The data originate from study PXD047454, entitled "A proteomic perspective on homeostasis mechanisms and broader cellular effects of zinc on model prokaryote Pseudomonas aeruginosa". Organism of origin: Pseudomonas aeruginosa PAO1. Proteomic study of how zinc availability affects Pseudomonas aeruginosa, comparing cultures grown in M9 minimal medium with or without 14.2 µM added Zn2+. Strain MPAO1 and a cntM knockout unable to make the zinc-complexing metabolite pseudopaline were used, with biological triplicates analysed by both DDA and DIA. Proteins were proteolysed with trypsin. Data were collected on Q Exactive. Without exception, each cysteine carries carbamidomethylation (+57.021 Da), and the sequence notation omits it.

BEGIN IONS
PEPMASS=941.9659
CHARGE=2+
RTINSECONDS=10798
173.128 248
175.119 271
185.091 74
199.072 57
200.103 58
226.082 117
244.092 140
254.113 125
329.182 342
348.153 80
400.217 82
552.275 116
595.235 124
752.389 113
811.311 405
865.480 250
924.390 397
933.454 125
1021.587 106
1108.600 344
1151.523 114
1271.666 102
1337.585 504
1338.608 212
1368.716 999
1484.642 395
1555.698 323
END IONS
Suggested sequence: QDPSSPYSGVISIFTER (0.99)
Molecular formula: C83H127N21O29
Mass error: +3.4 ppm
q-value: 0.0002
From protein: Probable epimerase (PA4068, Q9HWW0)
Protein's organism: Pseudomonas aeruginosa
Assignments: {"1368.716": "y12", "1108.600": "y10", "175.119": "y1", "865.480": "y7", "244.092": "b2", "933.454": "parent-NH3²⁺", "595.235": "b6-NH3", "226.082": "b2-H2O", "552.275": "y4", "752.389": "y6", "1271.666": "y11", "348.153": "internal SPY", "185.091": "internal PS"}
Likely co-fragmented peptide: SIQAFGEQVISEMCER [z=2] - b3 329.182, b4 400.217, y6 811.311, y7 924.390, y9 1151.523, y11 1337.585, y12 1484.642, y13 1555.698